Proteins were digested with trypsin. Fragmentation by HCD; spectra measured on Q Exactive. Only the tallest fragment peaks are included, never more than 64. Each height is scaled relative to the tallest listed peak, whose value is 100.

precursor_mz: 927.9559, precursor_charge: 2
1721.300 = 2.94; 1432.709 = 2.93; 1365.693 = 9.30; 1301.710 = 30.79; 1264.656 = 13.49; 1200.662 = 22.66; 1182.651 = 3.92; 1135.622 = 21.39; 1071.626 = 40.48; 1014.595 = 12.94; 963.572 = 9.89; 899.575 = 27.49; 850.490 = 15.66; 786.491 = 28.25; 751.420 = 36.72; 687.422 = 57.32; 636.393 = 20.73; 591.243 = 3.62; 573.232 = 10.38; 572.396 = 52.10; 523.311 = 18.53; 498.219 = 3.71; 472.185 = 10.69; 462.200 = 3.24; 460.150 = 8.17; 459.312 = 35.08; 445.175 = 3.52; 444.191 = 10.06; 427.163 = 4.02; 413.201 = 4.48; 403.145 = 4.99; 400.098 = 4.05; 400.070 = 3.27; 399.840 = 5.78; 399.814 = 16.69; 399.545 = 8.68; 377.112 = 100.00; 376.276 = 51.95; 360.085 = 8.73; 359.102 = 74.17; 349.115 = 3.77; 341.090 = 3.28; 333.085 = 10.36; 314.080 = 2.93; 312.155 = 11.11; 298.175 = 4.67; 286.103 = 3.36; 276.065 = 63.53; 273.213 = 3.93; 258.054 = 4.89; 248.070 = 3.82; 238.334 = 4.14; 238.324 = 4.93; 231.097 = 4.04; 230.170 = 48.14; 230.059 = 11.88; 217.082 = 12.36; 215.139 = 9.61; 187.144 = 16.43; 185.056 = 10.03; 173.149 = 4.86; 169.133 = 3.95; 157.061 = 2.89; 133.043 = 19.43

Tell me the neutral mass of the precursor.
The m/z less the proton mass (1.00728), all multiplied by 2, is 1853.897 Da.

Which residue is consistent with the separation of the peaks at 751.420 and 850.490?
The peaks are 99.070 apart, matching valine (V) with residue mass 99.068.

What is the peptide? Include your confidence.
C(+57.02)DTLTEGDLVDLM(+15.99)K(+229.16) [near certain]

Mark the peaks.
133.043: a1 | 187.144: int. TL-CO | 215.139: int. TL | 217.082: int. DT | 230.170: cleaved tag | 231.097: int. TE | 248.070: a2 | 258.054: b2-H2O | 276.065: b2 | 349.115: a3 | 359.102: b3-H2O | 376.276: y1 | 377.112: b3 | 403.145: int. TEGD | 459.312: y2-CH4SO | 472.185: b4-H2O | 523.311: y2 | 572.396: y3-CH4SO | 573.232: b5-H2O | 591.243: b5 | 636.393: y3 | 687.422: y4-CH4SO | 751.420: y4 | 786.491: y5-CH4SO | 850.490: y5 | 899.575: y6-CH4SO | 963.572: y6 | 1014.595: y7-CH4SO | 1071.626: y8-CH4SO | 1135.622: y8 | 1200.662: y9-CH4SO | 1264.656: y9 | 1301.710: y10-CH4SO

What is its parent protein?
Carbonyl reductase [NADPH] 3 (Cbr3, B2GV72), residues 160 to 173.